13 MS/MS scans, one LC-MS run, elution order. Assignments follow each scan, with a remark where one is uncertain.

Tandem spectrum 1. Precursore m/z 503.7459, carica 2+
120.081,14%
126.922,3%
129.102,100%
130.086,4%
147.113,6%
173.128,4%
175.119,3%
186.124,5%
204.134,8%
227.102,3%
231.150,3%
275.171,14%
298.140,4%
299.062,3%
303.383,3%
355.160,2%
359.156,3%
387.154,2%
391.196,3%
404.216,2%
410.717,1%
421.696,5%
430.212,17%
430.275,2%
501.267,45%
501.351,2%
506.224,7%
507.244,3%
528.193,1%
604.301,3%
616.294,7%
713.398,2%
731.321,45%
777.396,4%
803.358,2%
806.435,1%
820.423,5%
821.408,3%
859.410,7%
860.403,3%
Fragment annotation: 147.113 y1, 204.134 y2, 275.171 y3, 404.216 y4, 501.267 y5, 616.294 y6, 731.321 y7, 859.410 y8, 430.212 y8++, 391.196 b3, 506.224 b4, 803.358 b7, 129.102 y1-H2O, 130.086 y1-NH3, 186.124 y2-H2O, 421.696 y8-NH3++, 227.102 PE internal, 298.140 PEA internal, 355.160 PEAG internal, 359.156 KDD internal, 120.081 Imm-F
Call: FKDDPEAGK (0.99)
Theoretical neutral mass: 1005.4767 Da; Intensity explained: 86%; Cleavages seen: 8 of 8; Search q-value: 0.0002; Measured neutral mass: 1005.477 Da; Residues the ladder does not order: none

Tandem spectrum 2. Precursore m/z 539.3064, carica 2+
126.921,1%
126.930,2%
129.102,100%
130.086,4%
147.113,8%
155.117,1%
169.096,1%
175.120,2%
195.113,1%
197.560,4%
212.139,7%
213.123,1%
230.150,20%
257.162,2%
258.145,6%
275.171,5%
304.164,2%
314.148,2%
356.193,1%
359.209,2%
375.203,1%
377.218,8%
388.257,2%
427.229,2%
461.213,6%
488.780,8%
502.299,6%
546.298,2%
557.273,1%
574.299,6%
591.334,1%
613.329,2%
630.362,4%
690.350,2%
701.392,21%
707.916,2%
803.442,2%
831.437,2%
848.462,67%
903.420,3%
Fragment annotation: 147.113 y1, 275.171 y2, 388.257 y3, 502.299 y4, 630.362 y5, 701.392 y6, 848.462 y7, 488.780 y8++, 230.150 b2, 377.218 b3, 690.350 b6, 803.442 b7, 129.102 y1-H2O, 130.086 y1-NH3, 257.162 y2-H2O, 258.145 y2-NH3, 613.329 y5-NH3, 831.437 y7-NH3, 212.139 b2-H2O, 213.123 b2-NH3, 359.209 b3-H2O, 314.148 AQN internal, 356.193 QNI internal, 427.229 AQNI internal, 461.213 FAQN internal
Call: TKFAQNIQK (0.99)
Theoretical neutral mass: 1076.5978 Da; Intensity explained: 90%; Cleavages seen: 8 of 8; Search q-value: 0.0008; Measured neutral mass: 1076.598 Da; Residues the ladder does not order: none

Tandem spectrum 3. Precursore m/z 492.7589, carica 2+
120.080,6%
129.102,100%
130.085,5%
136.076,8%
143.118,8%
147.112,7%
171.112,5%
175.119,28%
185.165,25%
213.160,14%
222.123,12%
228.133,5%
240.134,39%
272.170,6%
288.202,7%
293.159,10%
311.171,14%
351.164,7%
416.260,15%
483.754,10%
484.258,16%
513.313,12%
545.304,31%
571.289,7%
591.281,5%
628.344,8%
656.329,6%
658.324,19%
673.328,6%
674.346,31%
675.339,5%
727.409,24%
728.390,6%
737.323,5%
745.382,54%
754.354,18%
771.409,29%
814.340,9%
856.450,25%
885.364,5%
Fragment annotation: 175.119 y1, 288.202 y2, 416.260 y3, 545.304 y4, 674.346 y5, 745.382 y6, 240.134 b2, 311.171 b3, 656.329 y5-H2O, 856.450 y7-NH3, 222.123 b2-H2O, 293.159 b3-H2O, 483.754 p-H2O++
Call: (pyro)-QKAEEQLR (0.99)
Theoretical neutral mass: 983.5036 Da; Intensity explained: 43%; Cleavages seen: 6 of 7; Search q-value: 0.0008; Measured neutral mass: 983.503 Da; Residues the ladder does not order: Q1-K2

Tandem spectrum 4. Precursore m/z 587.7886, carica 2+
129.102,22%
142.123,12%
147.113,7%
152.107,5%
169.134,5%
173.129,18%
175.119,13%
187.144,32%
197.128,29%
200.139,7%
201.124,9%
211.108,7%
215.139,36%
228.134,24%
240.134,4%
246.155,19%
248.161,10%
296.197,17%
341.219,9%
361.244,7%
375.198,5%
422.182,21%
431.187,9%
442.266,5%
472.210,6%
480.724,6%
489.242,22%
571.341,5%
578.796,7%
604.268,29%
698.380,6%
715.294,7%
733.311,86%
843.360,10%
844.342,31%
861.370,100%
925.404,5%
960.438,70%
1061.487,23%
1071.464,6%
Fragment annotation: 175.119 y1, 489.242 y4, 733.311 y6, 960.438 y8, 480.724 y8++, 1061.487 y9, 215.139 b2, 442.266 b4, 472.210 y4-NH3, 715.294 y6-H2O, 197.128 b2-H2O, 187.144 a2, 200.139 NL-CO internal, 228.134 NL internal
Call: LTNLDEEGQR (0.95)
Theoretical neutral mass: 1173.5626 Da; Intensity explained: 49%; Cleavages seen: 5 of 9; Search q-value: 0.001; Measured neutral mass: 1173.563 Da; Residues the ladder does not order: N3-L4, D5-E6, E7-Q9

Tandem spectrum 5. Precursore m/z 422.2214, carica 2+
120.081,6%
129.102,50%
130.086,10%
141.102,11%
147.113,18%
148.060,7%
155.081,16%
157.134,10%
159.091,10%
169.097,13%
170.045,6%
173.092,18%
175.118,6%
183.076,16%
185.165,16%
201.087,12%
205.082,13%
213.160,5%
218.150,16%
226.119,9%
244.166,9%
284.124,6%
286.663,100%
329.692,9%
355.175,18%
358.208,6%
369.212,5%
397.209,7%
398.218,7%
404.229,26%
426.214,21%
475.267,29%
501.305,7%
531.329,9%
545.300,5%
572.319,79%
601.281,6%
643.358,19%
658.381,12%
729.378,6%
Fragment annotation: 147.113 y1, 218.150 y2, 404.229 y3, 475.267 y4, 572.319 y5, 286.663 y5++, 643.358 y6, 201.087 b2, 129.102 y1-H2O, 130.086 y1-NH3, 183.076 b2-H2O, 173.092 a2, 141.102 AP-CO internal, 169.097 AP internal, 355.175 PAW internal, 426.214 APAW internal, 159.091 Imm-W
Call: EAAPAWAK (0.99)
Theoretical neutral mass: 842.4287 Da; Intensity explained: 71%; Cleavages seen: 6 of 7; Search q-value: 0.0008; Measured neutral mass: 842.428 Da; Residues the ladder does not order: E1-A2

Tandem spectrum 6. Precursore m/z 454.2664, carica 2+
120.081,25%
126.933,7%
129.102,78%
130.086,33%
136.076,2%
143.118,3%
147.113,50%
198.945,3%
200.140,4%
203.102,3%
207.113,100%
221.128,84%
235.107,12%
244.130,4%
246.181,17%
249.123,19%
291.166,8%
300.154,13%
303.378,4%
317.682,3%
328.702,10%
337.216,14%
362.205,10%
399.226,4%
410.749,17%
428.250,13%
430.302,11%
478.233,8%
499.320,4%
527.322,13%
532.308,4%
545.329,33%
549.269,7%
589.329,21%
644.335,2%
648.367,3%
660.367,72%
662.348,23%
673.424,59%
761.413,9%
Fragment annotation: 147.113 y1, 246.181 y2, 430.302 y4, 545.329 y5, 673.424 y6, 337.216 y6++, 410.749 y7++, 235.107 b2, 478.233 b4, 549.269 b5, 662.348 b6, 761.413 b7, 129.102 y1-H2O, 130.086 y1-NH3, 527.322 y5-H2O, 328.702 y6-NH3++, 644.335 b6-H2O, 207.113 a2, 244.130 KD internal, 300.154 DAL internal, 399.226 DALV internal, 428.250 KDAL internal, 120.081 Imm-F
Call: SFKDALVK (0.99)
Theoretical neutral mass: 906.5175 Da; Intensity explained: 69%; Cleavages seen: 7 of 7; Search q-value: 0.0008; Measured neutral mass: 906.518 Da; Residues the ladder does not order: none

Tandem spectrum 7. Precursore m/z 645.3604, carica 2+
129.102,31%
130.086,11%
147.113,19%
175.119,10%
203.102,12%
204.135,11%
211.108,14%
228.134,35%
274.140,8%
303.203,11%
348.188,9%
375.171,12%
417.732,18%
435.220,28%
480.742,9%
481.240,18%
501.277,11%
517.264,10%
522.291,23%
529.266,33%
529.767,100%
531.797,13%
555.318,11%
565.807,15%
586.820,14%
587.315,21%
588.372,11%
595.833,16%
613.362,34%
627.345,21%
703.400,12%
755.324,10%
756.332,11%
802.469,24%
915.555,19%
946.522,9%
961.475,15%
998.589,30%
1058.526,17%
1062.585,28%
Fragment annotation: 147.113 y1, 588.372 y5, 703.400 y6, 802.469 y7, 915.555 y8, 1062.585 y9, 531.797 y9++, 595.833 y10++, 228.134 b2, 375.171 b3, 129.102 y1-H2O, 130.086 y1-NH3, 998.589 y9-CH4SO, 586.820 y10-H2O++, 211.108 b2-NH3, 613.362 p-CH4SO++
Call: VQM(ox)IVDKLAEK (0.99)
Theoretical neutral mass: 1288.7061 Da; Intensity explained: 42%; Cleavages seen: 7 of 10; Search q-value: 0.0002; Measured neutral mass: 1288.706 Da; Residues the ladder does not order: K7-E10

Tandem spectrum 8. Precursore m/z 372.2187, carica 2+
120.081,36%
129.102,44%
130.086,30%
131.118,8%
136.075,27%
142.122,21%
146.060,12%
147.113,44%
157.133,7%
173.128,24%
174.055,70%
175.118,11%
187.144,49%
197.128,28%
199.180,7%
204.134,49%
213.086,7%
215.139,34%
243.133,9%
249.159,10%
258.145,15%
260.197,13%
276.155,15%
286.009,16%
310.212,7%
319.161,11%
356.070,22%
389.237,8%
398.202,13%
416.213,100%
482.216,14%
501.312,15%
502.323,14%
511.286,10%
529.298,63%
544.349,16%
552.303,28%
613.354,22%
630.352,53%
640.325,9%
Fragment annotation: 147.113 y1, 204.134 y2, 319.161 y3, 416.213 y4, 529.298 y5, 215.139 b2, 129.102 y1-H2O, 130.086 y1-NH3, 398.202 y4-H2O, 511.286 y5-H2O, 197.128 b2-H2O, 310.212 b3-H2O, 187.144 a2, 213.086 PD internal
Call: LTLPDGK (0.99)
Theoretical neutral mass: 742.4225 Da; Intensity explained: 49%; Cleavages seen: 5 of 6; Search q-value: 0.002; Measured neutral mass: 742.423 Da; Residues the ladder does not order: L1-T2

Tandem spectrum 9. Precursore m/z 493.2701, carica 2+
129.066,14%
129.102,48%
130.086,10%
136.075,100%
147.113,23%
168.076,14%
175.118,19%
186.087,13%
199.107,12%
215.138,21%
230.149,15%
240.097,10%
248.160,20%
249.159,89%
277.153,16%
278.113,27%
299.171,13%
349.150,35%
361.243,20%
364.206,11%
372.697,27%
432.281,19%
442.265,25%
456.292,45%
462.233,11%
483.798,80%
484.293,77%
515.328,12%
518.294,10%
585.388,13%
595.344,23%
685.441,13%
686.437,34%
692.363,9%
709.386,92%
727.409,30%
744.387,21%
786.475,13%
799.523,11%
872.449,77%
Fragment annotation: 147.113 y1, 248.160 y2, 361.243 y3, 432.281 y4, 595.344 y5, 709.386 y6, 872.449 y7, 277.153 b2, 129.102 y1-H2O, 130.086 y1-NH3, 230.149 y2-H2O, 692.363 y6-NH3, 249.159 a2, 215.138 LT internal, 278.113 YN internal, 349.150 NYA internal, 462.233 NYAL internal, 136.075 Imm-Y
Call: IYNYALTK (0.99)
Theoretical neutral mass: 984.5280 Da; Intensity explained: 56%; Cleavages seen: 7 of 7; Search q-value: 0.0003; Measured neutral mass: 984.526 Da; Residues the ladder does not order: none

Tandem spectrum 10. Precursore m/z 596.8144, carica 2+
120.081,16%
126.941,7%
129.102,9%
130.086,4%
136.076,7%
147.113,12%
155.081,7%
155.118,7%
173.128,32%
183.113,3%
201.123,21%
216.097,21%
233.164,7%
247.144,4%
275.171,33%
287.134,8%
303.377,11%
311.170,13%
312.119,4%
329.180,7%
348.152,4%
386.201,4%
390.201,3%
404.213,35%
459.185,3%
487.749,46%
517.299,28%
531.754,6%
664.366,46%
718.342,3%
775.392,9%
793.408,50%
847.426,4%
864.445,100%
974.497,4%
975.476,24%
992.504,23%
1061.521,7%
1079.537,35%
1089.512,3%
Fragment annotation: 147.113 y1, 275.171 y3, 404.213 y4, 517.299 y5, 664.366 y6, 793.408 y7, 864.445 y8, 992.504 y9, 1079.537 y10, 201.123 b2, 329.180 b3, 975.476 b9, 129.102 y1-H2O, 130.086 y1-NH3, 386.201 y4-H2O, 775.392 y7-H2O, 847.426 y8-NH3, 974.497 y9-H2O, 487.749 y9-H2O++, 1061.521 y10-H2O, 531.754 y10-NH3++, 183.113 b2-H2O, 311.170 b3-H2O, 173.128 a2, 216.097 SQ internal, 287.134 SQA internal, 390.201 EFI internal, 120.081 Imm-F
Call: LSQAEFIEGAK (0.99)
Theoretical neutral mass: 1191.6136 Da; Intensity explained: 90%; Cleavages seen: 10 of 10; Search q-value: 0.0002; Measured neutral mass: 1191.614 Da; Residues the ladder does not order: none

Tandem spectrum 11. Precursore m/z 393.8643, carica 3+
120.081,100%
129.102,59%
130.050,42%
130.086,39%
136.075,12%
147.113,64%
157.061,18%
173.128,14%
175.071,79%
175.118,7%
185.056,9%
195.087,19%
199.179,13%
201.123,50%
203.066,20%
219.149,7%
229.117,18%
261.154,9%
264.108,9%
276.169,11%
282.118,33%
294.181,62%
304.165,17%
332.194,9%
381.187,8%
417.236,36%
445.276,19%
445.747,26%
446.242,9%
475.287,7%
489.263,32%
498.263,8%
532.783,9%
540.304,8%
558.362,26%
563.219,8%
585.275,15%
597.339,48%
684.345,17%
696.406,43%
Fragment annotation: 147.113 y1, 294.181 y2, 597.339 y5, 696.406 y6, 417.236 y7++, 445.747 y8++, 489.263 y9++, 532.783 y10++, 203.066 b2, 129.102 y1-H2O, 130.086 y1-NH3, 276.169 y2-H2O, 185.056 b2-H2O, 175.071 a2, 195.087 GH internal, 264.108 SGH-H2O internal, 282.118 SGH internal, 304.165 VGF internal, 381.187 SGHV internal, 120.081 Imm-F
Call: DSSGHVGFVFK (0.99)
Theoretical neutral mass: 1178.5720 Da; Intensity explained: 70%; Cleavages seen: 8 of 10; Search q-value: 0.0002; Measured neutral mass: 1178.571 Da; Residues the ladder does not order: G7-V9

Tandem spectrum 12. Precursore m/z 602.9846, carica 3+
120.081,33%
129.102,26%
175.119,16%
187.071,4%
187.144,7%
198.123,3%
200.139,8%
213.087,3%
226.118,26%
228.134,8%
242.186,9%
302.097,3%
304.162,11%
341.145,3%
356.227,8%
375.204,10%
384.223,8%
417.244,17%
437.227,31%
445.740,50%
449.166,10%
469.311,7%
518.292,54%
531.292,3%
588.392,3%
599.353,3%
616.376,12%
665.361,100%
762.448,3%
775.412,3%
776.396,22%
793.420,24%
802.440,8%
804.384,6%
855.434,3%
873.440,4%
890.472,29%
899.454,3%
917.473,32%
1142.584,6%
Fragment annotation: 175.119 y1, 304.162 y2, 417.244 y3, 518.292 y4, 665.361 y5, 793.420 y6, 890.472 y7, 445.740 y7++, 242.186 b2, 356.227 b3, 469.311 b4, 616.376 b5, 802.440 b7, 917.473 b8, 1142.584 b10, 775.412 y6-H2O, 776.396 y6-NH3, 873.440 y7-NH3, 437.227 y7-NH3++, 599.353 b5-NH3, 899.454 b8-H2O, 187.071 GE internal, 198.123 PQ-CO internal, 200.139 NI-CO internal, 213.087 DP internal, 226.118 PQ internal, 228.134 NI internal, 302.097 GED internal, 341.145 DPQ internal, 375.204 NIF internal, 449.166 FGED internal, 120.081 Imm-F
Call: LKNIFGEDPQFTIER (0.50) / LKNLFGEDPQFTIER (0.50)
Leucine and isoleucine cannot be told apart here.
Measured neutral mass: 1805.932 Da

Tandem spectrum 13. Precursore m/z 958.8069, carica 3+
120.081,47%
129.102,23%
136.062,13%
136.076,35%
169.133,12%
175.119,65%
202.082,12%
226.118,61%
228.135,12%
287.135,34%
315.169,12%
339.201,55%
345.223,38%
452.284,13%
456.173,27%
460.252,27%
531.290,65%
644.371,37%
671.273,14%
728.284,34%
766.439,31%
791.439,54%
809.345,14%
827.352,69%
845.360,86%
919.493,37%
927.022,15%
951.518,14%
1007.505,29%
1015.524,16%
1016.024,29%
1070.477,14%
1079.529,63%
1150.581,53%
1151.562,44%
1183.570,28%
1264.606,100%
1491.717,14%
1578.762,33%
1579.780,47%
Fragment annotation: 175.119 y1, 345.223 y3, 460.252 y4, 531.290 y5, 644.371 y6, 791.439 y7, 919.493 y8, 1079.529 y9, 1264.606 y11, 1578.762 y14, 1015.524 y18++, 845.360 b9, 1070.477 b11, 456.173 b5-H2O, 728.284 b8-H2O, 827.352 b9-H2O, 202.082 SN internal, 226.118 PQ internal, 228.135 NI internal, 287.135 ASQ internal, 339.201 PQL internal, 452.284 PQLI internal, 120.081 Imm-F, 1016.024 y18++ isotope
Call: EGTDASQGVPQLISNINAC(cam)QFIADAVR (0.99)
Theoretical neutral mass: 2873.3978 Da; Intensity explained: 72%; Cleavages seen: 12 of 26; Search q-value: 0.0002; Measured neutral mass: 2873.399 Da; Residues the ladder does not order: E1-V9, P10-Q11, S14-I16, N17-A18, A25-V26

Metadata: The biological material was derived from Stylophora pistillata. The study asks how two pocilloporid corals, Stylophora pistillata and Pocillopora damicornis, adjust their proteomes to ocean acidification. Colonies were kept for about two months in seawater at control (~480 ppm), moderate (~940 ppm) or high (~2800 ppm) pCO2, and whole-body tissue was analysed by label-free quantitative proteomics with three or more replicates per species and treatment. Tissue lysed in 5% SDS buffer with grinding and sonication, reduced (DTT), alkylated (IAA), ethanol-precipitated, digested with trypsin, C18 SPE desalted; label-free LC-MS/MS on Q Exactive HF (P. damicornis) and Orbitrap Fusion Lumos. Experimental condition: material: whole body tissue; treatment: seawater pCO2 ~940 ppm; time: 62 days; medium: seawater at 28 C; method: Q Exactive HF, label-free. Protein cleavage by trypsin. MS/MS fragmentation: HCD.